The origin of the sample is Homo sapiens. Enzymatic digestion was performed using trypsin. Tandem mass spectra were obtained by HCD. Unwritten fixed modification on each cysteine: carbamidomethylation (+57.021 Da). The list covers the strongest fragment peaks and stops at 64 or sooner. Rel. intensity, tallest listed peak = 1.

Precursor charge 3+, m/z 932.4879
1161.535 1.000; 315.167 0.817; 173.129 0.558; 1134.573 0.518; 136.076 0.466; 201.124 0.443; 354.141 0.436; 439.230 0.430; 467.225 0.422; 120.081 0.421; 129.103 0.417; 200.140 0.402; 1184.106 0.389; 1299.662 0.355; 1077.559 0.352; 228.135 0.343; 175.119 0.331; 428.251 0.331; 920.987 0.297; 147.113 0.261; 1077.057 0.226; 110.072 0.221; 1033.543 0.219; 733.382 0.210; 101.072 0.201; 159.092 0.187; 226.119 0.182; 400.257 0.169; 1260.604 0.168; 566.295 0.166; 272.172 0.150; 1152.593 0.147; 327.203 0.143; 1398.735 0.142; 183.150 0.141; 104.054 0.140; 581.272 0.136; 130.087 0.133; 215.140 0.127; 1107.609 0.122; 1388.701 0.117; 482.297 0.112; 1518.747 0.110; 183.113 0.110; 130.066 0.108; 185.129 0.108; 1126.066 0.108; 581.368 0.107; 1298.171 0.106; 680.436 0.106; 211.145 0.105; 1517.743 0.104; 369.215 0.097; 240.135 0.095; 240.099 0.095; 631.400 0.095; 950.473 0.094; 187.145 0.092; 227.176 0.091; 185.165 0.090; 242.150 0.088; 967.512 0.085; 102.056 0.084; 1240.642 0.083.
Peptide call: SLNLVDSPQPLLEKVPESDFQWPR at M+1
Conf.: strong
Chemical formula: C127H196N32O39 | Share of listed intensity explained: 64% | Source protein: Phosphorylase b kinase regulatory subunit alpha, liver isoform (PHKA2, P46019) | Taxon: Homo sapiens
Ions assigned: 101.07: imm(Q) | 102.06: imm(E) | 120.08: imm(F) | 159.09: imm(W) | 173.13: a2 | 175.12: y1 | 183.11: b2-H2O | 183.15: internal PL-CO | 200.14: internal LN-CO | 201.12: b2 | 211.15: internal PL | 226.12: internal PQ | 227.18: internal LL | 228.14: internal LN | 272.17: y2 | 315.17: b3 | 327.20: internal NLV | 400.26: a4 | 428.25: b4 | 581.27: y9^2+ | 581.37: internal PLLEK | 680.44: internal PLLEKV | 733.38: y5 | 920.99: y15^2+ | 1033.54: y17^2+ | 1077.06: y18^2+ | 1077.56: y18^2+ M+1 | 1126.07: y19-NH3^2+ | 1134.57: y19^2+ | 1161.54: y9 | 1184.11: y20^2+ | 1240.64: y21^2+ | 1260.60: y10 | 1388.70: y11 | 1517.74: y12 | 1518.75: y12 M+1